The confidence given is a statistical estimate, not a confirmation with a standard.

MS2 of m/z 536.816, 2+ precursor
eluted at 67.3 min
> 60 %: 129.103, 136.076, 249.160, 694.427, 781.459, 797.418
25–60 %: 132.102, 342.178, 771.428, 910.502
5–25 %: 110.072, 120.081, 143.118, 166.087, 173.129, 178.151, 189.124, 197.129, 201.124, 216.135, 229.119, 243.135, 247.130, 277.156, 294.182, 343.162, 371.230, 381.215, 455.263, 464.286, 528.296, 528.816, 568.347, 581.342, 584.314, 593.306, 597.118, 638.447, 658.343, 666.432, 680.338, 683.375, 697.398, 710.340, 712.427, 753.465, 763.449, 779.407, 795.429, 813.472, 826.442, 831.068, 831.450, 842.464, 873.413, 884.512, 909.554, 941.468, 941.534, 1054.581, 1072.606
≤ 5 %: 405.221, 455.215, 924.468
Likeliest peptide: KEIASEIIGL, probability 85%; else KDSLVDIIGI, probability 5%
The fragments do not clearly separate these candidates.
Modifications: none | Chemical formula: C48H85N11O16 | Calculated mass: 1071.6176 Da | Share of listed intensity explained: 9% | Bond coverage: 5 of 9 | From protein: Fanconi anemia group I protein (FANCI, Q9NVI1) | Location: 83-92 | Order not shown by the fragments: K1-I3, A4-E6
Matched peaks, taking the likeliest candidate: 132.102 y1; 189.124 y2; 371.230 b3; 658.343 b6; 771.428 b7; 884.512 b8; 941.534 b9

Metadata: Sample from Homo sapiens. Conditions of this sample: strain: ECN90 beta-cell line; material: pancreatic beta cells; treatment: interferon-alpha; fraction: odd HPLC fractions pool. No protease step here; the peptides were measured undigested. The instrument used was Q Exactive HF.